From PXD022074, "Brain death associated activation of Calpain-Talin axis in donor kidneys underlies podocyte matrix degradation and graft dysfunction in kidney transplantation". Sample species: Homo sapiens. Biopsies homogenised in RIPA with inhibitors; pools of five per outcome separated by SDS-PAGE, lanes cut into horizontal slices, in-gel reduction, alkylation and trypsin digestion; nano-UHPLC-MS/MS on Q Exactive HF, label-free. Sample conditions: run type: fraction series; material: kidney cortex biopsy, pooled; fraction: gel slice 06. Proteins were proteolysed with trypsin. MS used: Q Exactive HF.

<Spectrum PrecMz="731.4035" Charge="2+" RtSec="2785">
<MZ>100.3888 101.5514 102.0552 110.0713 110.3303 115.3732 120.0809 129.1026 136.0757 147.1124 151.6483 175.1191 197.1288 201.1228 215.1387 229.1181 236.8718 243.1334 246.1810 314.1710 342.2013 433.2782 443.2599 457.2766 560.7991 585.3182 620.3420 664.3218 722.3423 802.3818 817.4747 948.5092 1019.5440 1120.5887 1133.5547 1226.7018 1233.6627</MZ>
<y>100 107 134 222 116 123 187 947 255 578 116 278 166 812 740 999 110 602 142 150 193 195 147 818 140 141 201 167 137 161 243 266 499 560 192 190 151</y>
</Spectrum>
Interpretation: DLLTAAEKYPNVK - 0.99
Formula: C66H108N16O21
Monoisotopic mass: 1460.7875 Da
Precursor error: +3.4 ppm
Protein match: Kynurenine 3-monooxygenase (KMO, O15229)
Protein positions: 117-129
Taxon: Homo sapiens
Neutral mass: 1460.792 Da
Residues the ladder does not order: D1-L2, E7-K8, P10-N11
Fragment matches:
147.1124,y1+
246.1810,y2+
457.2766,y4+
620.3420,y5+
948.5092,y8+
1019.5440,y9+
1120.5887,y10+
560.7991,y10++
1233.6627,y11+
229.1181,b2+
342.2013,b3+
585.3182,b6+
129.1026,y1-H2O+
201.1228,a2+
197.1288,int(LT-H2O)
215.1387,int(LT)
102.0552,immonium E
136.0757,immonium Y